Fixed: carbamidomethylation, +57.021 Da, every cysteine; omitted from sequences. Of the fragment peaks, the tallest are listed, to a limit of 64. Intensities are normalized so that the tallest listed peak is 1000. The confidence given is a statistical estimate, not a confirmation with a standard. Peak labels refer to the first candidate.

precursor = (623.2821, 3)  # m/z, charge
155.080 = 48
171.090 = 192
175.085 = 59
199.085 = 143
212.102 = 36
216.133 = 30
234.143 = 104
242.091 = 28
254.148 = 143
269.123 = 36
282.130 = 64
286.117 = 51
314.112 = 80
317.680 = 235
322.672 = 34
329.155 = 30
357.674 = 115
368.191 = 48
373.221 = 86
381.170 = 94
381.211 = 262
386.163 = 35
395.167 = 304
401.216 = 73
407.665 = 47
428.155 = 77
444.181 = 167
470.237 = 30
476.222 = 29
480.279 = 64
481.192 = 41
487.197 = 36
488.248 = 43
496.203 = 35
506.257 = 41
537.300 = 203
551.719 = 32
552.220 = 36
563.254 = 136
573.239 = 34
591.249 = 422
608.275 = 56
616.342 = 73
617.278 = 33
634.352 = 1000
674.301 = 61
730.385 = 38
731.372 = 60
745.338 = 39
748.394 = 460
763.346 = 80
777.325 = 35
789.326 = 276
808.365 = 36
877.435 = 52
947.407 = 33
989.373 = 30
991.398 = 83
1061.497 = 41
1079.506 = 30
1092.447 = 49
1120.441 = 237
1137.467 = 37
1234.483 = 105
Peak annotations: no assignments
Leading candidate: unassigned
Neutral mass: 1866.824 Da

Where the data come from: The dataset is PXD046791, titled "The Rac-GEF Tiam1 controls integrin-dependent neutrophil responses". This one is from Mus musculus. Recorded for this sample: material: neutrophils; treatment: fMLP; bait GST-Rac1-G15A; extract: GST-Rac1-G15A pull-down, high-pH reversed-phase fractions. The proteins were cleaved with trypsin. The spectra come from Orbitrap Fusion Lumos, and fragmentation was by HCD.